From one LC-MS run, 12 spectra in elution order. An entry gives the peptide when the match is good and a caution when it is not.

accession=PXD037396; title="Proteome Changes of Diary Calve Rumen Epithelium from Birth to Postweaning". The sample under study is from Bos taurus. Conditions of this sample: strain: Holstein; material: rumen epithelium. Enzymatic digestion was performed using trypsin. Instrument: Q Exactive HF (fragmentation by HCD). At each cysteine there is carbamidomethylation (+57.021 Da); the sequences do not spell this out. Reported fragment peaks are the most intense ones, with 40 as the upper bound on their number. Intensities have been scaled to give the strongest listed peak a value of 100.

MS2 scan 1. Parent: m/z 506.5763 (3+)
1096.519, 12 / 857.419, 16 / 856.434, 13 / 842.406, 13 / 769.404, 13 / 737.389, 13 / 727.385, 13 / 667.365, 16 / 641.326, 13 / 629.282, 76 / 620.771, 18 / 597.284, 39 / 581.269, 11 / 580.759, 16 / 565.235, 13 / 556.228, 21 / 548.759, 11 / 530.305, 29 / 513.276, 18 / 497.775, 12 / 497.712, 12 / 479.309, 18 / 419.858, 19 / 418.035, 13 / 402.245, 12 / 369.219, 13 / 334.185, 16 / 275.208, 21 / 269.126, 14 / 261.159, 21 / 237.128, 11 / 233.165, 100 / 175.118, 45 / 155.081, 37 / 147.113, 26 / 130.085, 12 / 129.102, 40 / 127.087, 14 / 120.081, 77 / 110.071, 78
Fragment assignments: [(147.113, "y1"), (275.208, "y2"), (727.385, "y6"), (842.406, "y7"), (580.759, "y10++"), (629.282, "y11++"), (419.858, "y11+++"), (261.159, "b2"), (129.102, "y1-H2O"), (130.085, "y1-NH3"), (548.759, "y10-CH4SO++"), (597.284, "y11-CH4SO++"), (620.771, "y11-NH3++"), (233.165, "a2"), (127.087, "int PG-CO"), (155.081, "int PG"), (269.126, "int PGN"), (110.071, "immonium H"), (120.081, "immonium F")]
Leading candidate: IFPGNM[+15.9949]DNNSHKK - confident
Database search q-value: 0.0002
Protein's organism: Bos taurus

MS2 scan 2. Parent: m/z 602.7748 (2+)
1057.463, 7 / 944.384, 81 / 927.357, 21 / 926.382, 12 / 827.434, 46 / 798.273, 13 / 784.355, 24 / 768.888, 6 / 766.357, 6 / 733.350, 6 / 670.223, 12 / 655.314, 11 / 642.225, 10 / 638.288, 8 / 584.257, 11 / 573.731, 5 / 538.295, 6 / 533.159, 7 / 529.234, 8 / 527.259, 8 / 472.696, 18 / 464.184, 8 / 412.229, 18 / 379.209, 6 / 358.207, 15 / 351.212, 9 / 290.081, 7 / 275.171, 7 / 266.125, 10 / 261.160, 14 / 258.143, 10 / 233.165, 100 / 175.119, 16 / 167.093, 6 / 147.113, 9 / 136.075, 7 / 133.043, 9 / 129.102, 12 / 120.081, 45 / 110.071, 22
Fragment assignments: [(147.113, "y1"), (275.171, "y2"), (412.229, "y3"), (527.259, "y4"), (655.314, "y5"), (784.355, "y6"), (944.384, "y7"), (472.696, "y7++"), (1057.463, "y8"), (529.234, "y8++"), (261.160, "b2"), (129.102, "y1-H2O"), (258.143, "y2-NH3"), (638.288, "y5-NH3"), (926.382, "y7-H2O"), (927.357, "y7-NH3"), (464.184, "y7-NH3++"), (233.165, "a2"), (266.125, "int HQ"), (290.081, "int CE"), (110.071, "immonium H"), (120.081, "immonium F"), (133.043, "immonium C(cam)")]
Leading candidate: FICEQDHQK - confident
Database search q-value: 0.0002
Protein's organism: Bos taurus

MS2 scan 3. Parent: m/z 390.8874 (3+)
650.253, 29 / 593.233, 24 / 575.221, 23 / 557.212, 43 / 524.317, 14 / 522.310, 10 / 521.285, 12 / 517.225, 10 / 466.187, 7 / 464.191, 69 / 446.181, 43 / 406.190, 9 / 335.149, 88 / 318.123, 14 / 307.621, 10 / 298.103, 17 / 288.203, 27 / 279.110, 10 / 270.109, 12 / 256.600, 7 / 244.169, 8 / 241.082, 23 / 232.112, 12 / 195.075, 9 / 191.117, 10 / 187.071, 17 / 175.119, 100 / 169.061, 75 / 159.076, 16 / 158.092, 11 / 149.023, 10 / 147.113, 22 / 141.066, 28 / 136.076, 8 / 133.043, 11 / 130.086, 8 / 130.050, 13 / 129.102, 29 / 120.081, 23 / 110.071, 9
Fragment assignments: [(147.113, "y1"), (406.190, "y4"), (524.317, "b6"), (129.102, "y1-H2O"), (130.086, "y1-NH3"), (517.225, "y5-NH3")]
Leading candidate: KGPGLAIQSGDK - probable
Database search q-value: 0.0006
Protein's organism: Bos taurus

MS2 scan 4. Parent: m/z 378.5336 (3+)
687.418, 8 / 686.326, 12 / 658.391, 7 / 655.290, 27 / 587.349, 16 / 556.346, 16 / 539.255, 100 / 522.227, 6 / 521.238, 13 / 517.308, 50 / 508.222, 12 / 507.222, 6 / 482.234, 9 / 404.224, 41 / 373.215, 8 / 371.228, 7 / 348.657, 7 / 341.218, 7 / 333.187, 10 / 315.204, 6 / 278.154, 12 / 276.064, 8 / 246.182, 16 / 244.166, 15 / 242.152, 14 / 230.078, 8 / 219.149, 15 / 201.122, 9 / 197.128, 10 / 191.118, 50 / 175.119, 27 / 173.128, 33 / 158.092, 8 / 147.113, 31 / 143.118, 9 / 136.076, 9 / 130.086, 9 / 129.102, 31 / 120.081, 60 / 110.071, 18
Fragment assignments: [(147.113, "y1"), (246.182, "y2"), (521.238, "y4"), (371.228, "b3"), (129.102, "y1-H2O"), (130.086, "y1-NH3")]
Leading candidate: LKELECDVK - probable
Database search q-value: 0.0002
Protein's organism: Bos taurus

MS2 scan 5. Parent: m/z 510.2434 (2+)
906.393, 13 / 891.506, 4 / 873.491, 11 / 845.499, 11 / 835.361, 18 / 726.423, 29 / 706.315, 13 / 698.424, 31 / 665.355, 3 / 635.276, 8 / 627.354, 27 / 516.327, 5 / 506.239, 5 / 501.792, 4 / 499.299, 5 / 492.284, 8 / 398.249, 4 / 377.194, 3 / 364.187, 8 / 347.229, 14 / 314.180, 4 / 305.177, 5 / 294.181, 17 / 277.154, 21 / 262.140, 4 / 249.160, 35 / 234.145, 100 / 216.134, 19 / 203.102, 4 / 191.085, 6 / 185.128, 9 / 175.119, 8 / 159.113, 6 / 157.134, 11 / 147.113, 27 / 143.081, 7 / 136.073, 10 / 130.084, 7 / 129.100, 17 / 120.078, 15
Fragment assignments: [(175.119, "y1"), (377.194, "y3"), (506.239, "y4"), (635.276, "y5"), (706.315, "y6"), (835.361, "y7"), (906.393, "y8"), (185.128, "b2"), (157.134, "a2")]
Leading candidate: LAEAEEMAR - confident
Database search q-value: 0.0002
Probably mixed in: RLQTQVFK (2+, m/z 510.30): y1 147.113, y2 294.181, b3 398.249, b4 499.299, b5 627.354, b6 726.423, b7 873.491

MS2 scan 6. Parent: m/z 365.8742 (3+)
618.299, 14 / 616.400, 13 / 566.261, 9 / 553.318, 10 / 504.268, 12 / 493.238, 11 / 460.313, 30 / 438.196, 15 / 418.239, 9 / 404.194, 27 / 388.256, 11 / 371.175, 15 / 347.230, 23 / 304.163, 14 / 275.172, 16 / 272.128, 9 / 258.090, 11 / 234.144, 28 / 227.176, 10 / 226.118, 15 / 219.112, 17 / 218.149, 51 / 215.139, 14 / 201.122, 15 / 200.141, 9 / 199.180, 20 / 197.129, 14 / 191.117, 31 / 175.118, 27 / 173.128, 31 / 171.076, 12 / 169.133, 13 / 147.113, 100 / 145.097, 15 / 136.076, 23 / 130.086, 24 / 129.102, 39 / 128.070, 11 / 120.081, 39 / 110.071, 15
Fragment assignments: [(175.118, "y1"), (553.318, "y4"), (110.071, "immonium H")]
Leading candidate: LMGQIHQLR - likely

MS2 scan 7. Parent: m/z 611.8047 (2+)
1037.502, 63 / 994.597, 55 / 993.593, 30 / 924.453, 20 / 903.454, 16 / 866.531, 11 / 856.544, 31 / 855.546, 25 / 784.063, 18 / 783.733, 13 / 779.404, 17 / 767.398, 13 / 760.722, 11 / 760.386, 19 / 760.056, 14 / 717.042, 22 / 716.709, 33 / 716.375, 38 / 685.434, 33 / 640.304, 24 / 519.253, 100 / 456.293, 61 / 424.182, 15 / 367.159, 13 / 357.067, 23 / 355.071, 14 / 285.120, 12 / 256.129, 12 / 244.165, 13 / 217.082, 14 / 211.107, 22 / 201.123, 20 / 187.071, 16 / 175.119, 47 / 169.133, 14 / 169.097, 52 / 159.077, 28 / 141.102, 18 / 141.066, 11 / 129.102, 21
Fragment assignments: [(175.119, "y1"), (779.404, "y6"), (217.082, "b2")]
Leading candidate: SEVQYIQEAR - probable
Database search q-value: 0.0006
Protein's organism: Bos taurus

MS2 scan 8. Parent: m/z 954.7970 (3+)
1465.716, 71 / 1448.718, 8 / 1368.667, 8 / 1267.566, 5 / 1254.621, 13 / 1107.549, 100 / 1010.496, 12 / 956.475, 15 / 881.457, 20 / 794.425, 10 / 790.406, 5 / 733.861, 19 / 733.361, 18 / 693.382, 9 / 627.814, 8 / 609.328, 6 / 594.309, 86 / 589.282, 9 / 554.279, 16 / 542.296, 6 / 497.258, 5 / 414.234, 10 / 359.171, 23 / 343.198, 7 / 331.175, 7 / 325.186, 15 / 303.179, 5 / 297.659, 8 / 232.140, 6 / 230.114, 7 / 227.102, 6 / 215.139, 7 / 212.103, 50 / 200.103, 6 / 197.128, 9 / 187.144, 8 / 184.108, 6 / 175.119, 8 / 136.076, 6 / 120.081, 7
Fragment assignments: [(175.119, "y1"), (232.140, "y2"), (303.179, "y3"), (497.258, "y5"), (594.309, "y6"), (297.659, "y6++"), (693.382, "y7"), (794.425, "y8"), (881.457, "y9"), (1010.496, "y10"), (1107.549, "y11"), (554.279, "y11++"), (1254.621, "y12"), (627.814, "y12++"), (1368.667, "y13"), (1465.716, "y14"), (733.361, "y14++"), (215.139, "b2"), (343.198, "b3"), (414.234, "b4"), (542.296, "b5"), (790.406, "b7"), (197.128, "b2-H2O"), (325.186, "b3-H2O"), (187.144, "a2"), (184.108, "int PN-CO"), (200.103, "int QA"), (212.103, "int PN"), (227.102, "int PE"), (230.114, "int TQ"), (359.171, "int PNF"), (120.081, "immonium F"), (136.076, "immonium Y"), (733.861, "y14++ 13C")]
Leading candidate: LTQAQTFDYSEIPNFPESTVPGHAGR - confident
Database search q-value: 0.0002

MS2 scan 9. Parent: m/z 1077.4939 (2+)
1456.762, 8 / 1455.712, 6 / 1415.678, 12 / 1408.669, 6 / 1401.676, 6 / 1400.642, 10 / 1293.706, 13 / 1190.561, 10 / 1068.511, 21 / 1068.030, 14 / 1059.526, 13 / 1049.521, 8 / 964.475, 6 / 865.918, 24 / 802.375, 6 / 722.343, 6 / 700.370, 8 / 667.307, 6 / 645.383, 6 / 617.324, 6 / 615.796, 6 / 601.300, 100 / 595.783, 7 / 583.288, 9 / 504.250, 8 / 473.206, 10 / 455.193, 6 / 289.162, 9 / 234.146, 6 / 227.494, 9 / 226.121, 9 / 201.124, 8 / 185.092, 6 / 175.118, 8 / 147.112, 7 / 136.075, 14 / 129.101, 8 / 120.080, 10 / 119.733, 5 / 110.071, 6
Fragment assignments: [(147.112, "y1"), (504.250, "y4"), (601.300, "y5"), (700.370, "y6"), (964.475, "y8"), (1400.642, "y12"), (129.101, "y1-H2O"), (583.288, "y5-H2O"), (455.193, "int PPME"), (136.075, "immonium Y")]
Leading candidate: AAGYDLYSAYDYTVPPMEK - probable
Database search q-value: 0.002
Protein's organism: Bos taurus

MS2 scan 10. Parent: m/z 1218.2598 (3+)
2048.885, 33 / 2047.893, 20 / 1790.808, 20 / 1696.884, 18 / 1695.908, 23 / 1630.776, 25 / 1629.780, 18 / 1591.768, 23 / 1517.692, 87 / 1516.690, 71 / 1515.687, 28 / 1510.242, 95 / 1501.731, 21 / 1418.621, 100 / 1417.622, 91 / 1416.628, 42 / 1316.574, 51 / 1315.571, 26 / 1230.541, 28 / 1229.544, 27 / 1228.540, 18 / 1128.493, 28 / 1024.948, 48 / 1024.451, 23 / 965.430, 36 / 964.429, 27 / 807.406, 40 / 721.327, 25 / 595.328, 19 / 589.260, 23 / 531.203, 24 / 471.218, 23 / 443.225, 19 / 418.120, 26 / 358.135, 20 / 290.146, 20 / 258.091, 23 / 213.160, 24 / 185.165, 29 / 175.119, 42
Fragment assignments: [(175.119, "y1"), (290.146, "y2"), (1695.908, "y15"), (1510.242, "y26++"), (1591.768, "y27++"), (358.135, "b4"), (471.218, "b5"), (1501.731, "y26-NH3++"), (1417.622, "b13-H2O"), (1418.621, "b13-NH3"), (443.225, "a5")]
Leading candidate: GGENIYPAELEDFFHTHPQVQEVQVVGVKDDR - possible

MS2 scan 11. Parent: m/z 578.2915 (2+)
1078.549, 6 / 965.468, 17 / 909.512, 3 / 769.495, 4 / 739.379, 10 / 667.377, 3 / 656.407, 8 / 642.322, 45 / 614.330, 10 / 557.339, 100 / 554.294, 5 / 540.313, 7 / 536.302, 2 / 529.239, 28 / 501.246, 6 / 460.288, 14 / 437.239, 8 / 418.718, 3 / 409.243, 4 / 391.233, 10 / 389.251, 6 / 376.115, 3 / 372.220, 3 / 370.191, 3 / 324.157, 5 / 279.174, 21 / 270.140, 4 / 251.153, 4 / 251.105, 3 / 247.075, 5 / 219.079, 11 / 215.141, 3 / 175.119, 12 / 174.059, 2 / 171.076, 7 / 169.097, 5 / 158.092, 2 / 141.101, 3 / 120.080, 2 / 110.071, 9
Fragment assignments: [(391.233, "y3"), (554.294, "y4"), (667.377, "y5"), (909.512, "y7"), (247.075, "b2"), (376.115, "b3"), (219.079, "a2"), (120.080, "immonium F")]
Leading candidate: DMELIYPFK - probable
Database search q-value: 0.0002
Protein's organism: Bos taurus
Probably mixed in: DYLHLPPEIVPATLR (3+, m/z 578.66): y1 175.119, y3 389.251, y4 460.288, b4 529.239, y5 557.339, b5 642.322, y6 656.407, b6 739.379, y7 769.495, b8 965.468, b9 1078.549

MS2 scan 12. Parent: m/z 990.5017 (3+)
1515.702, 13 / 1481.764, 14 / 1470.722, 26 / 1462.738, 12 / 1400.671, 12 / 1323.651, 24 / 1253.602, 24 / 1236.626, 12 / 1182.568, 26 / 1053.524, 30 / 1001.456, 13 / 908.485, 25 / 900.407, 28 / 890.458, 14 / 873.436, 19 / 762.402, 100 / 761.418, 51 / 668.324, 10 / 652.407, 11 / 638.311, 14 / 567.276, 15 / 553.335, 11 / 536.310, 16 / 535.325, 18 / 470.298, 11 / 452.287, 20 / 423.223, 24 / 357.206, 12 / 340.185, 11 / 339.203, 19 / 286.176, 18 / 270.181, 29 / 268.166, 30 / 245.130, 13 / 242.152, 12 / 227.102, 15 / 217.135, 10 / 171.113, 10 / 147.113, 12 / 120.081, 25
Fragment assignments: [(147.113, "y1"), (423.223, "y3"), (536.310, "y4"), (762.402, "y6"), (890.458, "y7"), (1053.524, "y8"), (1182.568, "y9"), (1253.602, "y10"), (1400.671, "y11"), (1515.702, "y12"), (286.176, "b3"), (873.436, "y7-NH3"), (268.166, "b3-H2O"), (652.407, "b7-H2O"), (171.113, "int VA"), (227.102, "int PE"), (270.181, "int VVA"), (340.185, "int PEL"), (567.276, "int PSGPVE"), (120.081, "immonium F")]
Leading candidate: VSVVALTPSGPVEAFDFAEYQPELFEK - probable
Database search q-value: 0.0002
Protein's organism: Bos taurus